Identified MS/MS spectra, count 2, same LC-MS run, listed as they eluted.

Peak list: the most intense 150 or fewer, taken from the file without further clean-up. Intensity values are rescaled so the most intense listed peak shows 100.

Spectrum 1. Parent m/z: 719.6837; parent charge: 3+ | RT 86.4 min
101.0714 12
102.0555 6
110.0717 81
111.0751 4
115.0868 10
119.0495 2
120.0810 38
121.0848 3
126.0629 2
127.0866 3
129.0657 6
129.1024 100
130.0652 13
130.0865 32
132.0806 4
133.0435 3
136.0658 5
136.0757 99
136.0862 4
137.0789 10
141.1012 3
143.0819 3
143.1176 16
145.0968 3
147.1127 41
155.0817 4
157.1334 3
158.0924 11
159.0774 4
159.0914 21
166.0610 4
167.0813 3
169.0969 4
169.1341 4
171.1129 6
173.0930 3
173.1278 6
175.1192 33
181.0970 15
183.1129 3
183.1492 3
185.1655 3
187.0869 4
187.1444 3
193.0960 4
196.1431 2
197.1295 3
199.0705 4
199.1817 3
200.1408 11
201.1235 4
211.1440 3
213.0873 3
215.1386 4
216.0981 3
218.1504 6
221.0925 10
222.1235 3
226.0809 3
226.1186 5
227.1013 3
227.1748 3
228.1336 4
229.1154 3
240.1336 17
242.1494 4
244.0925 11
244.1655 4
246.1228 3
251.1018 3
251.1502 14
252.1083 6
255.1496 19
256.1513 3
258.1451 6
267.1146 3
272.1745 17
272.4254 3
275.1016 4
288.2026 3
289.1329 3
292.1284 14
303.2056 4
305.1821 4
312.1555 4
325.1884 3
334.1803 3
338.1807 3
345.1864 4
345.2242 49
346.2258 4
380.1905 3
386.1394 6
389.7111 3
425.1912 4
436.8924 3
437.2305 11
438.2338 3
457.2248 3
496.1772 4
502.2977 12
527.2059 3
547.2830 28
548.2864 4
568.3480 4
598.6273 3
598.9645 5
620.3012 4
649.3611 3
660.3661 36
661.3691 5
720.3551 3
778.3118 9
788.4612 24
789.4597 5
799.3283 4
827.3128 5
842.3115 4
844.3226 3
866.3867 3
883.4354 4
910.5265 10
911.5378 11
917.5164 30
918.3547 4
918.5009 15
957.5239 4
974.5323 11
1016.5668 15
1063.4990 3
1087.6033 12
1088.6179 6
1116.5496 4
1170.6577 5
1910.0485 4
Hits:
1. WLHNEDQM(+15.99)AVEKLSDGIR [firm, 99%]
Precursor error: -1.3 ppm; Share of listed intensity explained: 34%
Explained peaks:
101.0714 → imm. Q
102.0555 → imm. E
110.0717 → imm. H
111.0751 → imm. H iso1
158.0924 → y1-NH3
159.0914 → imm. W
175.1192 → y1
272.1745 → a2
288.2026 → y2
345.2242 → y3
346.2258 → y3 iso1
437.2305 → b3
438.2338 → b3 iso1
496.1772 → int HNED
527.2059 → b8-NH3(2+)
547.2830 → y5
548.2864 → y5 iso1
660.3661 → y6
661.3691 → y6 iso1
778.3118 → b6-NH3
788.4612 → y7
789.4597 → y7 iso1
917.5164 → y8
1016.5668 → y9
1087.6033 → y10

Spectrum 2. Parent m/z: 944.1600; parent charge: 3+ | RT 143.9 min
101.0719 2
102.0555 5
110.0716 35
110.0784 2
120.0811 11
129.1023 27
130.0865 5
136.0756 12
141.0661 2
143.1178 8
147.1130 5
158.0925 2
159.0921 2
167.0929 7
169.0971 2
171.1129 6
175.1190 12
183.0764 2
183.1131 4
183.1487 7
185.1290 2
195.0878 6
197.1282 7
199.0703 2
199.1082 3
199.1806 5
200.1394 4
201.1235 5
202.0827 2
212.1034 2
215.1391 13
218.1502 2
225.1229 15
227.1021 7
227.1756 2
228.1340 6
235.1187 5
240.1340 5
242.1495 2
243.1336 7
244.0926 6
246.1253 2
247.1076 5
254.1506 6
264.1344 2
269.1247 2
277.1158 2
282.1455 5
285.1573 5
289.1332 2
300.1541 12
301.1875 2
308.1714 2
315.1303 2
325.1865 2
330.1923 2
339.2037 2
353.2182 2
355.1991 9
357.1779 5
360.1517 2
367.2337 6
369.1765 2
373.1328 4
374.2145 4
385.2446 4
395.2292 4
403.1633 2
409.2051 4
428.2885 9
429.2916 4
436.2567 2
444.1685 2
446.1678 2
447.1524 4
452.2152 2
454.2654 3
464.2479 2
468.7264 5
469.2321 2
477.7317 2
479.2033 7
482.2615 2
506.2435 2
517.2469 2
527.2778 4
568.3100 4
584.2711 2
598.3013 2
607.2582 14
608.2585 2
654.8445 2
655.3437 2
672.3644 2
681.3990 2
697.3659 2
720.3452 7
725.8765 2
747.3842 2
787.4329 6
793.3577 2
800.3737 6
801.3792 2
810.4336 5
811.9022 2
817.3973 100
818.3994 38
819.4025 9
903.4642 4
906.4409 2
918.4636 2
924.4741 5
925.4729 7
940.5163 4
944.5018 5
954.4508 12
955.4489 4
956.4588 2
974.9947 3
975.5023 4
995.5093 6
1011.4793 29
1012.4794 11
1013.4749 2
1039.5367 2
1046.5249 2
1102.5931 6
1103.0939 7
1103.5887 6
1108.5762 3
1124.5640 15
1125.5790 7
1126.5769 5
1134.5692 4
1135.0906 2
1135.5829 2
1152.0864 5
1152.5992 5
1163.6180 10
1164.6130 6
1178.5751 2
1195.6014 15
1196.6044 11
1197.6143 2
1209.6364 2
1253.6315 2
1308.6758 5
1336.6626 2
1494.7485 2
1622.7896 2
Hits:
1. ELGLNPEKVNIEGGAIALGHPLGASGC(+57.02)R as its M+1 isotope [good, 85%]
Share of listed intensity explained: 64%
Explained peaks:
102.0555 → a1
110.0716 → imm. H
143.1178 → int LG-CO
158.0925 → y1-NH3
167.0929 → int GH-CO
171.1129 → int LG
175.1190 → y1
185.1290 → int AI
195.0878 → int GH
199.1082 → int PE-CO
200.1394 → int LN-CO
212.1034 → int NP
215.1391 → a2
225.1229 → b2-H2O
227.1021 → int PE
228.1340 → int LN
235.1187 → int HP
242.1495 → int GAI
243.1336 → b2
244.0926 → int EGG
282.1455 → b3-H2O
285.1573 → int GLN
300.1541 → b3
308.1714 → int LGH
315.1303 → int EGGA
325.1865 → int LNP
339.2037 → int PLGA
355.1991 → int PEK
357.1779 → int NIE
395.2292 → b4-H2O
409.2051 → y8(2+)
454.2654 → int PEKV
468.7264 → y9-H2O(2+)
469.2321 → y9-H2O(2+) iso1
477.7317 → y9(2+)
479.2033 → y4
482.2615 → b9-NH3(2+)
506.2435 → y10(2+)
527.2778 → b5
568.3100 → int PEKVN
598.3013 → y12(2+)
607.2582 → y6
608.2585 → y6 iso1
654.8445 → y13(2+)
655.3437 → y13(2+) iso1
697.3659 → b13(2+)
720.3452 → y7
725.8765 → b14(2+)
747.3842 → y16(2+)
800.3737 → y8-NH3
801.3792 → y8-NH3 iso1
811.9022 → y17(2+)
817.3973 → y8
818.3994 → y8 iso1
819.4025 → y8 iso2
925.4729 → y19(2+)
954.4508 → y9
955.4489 → y9 iso1
956.4588 → y9 iso2
974.9947 → y20(2+)
975.5023 → y20(2+) iso1
1011.4793 → y10
1012.4794 → y10 iso1
1013.4749 → y10 iso2
1124.5640 → y11
1152.0864 → y23(2+)
1178.5751 → y12-NH3
1195.6014 → y12
1196.6044 → y12 iso1
1197.6143 → y12 iso2
1308.6758 → y13
1622.7896 → y17

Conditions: The sample was taken from Homo sapiens. Conditions of this sample: material: primary fibroblasts; treatment: interleukin 1-beta; extract: cytoplasmic fraction; method: Q Exactive, data-dependent, label-free. For digestion, trypsin was used. Frag. method: HCD.